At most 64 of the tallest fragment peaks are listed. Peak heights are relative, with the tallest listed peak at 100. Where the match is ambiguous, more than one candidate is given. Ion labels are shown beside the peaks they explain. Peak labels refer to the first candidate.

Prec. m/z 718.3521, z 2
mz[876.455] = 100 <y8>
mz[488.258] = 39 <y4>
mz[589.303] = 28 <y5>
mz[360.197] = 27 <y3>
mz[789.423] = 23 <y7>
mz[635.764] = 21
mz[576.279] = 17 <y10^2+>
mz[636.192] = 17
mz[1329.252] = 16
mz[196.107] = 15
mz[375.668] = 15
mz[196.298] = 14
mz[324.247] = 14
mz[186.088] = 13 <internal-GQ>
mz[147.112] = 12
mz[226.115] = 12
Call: VGQM[Oxidation]QSSLTQGQR (firm)
Modified residues: oxidation on M4
Monoisotopic mass: 1434.6885 Da
Matched intensity: 64%
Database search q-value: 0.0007
Protein match: RNA helicase (ddx-27, Q95XM9)
Protein positions: 420-432
Protein's organism: Caenorhabditis elegans
Neutral mass: 1434.690 Da
Order taken from the database: V1-Q3, M4-Q5, S7-L8, G11-R13

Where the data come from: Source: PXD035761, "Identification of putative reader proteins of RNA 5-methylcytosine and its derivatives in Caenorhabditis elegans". Sample origin: Caenorhabditis elegans. Experimental condition: material: whole worm lysate, RNA bait pulldown; time: gravid adult; medium: NGM plates with E. coli HB101. Protein digestion was performed with trypsin. For these measurements the instrument was Q Exactive. The software merged each recognised isotope cluster into one peak at charge 1.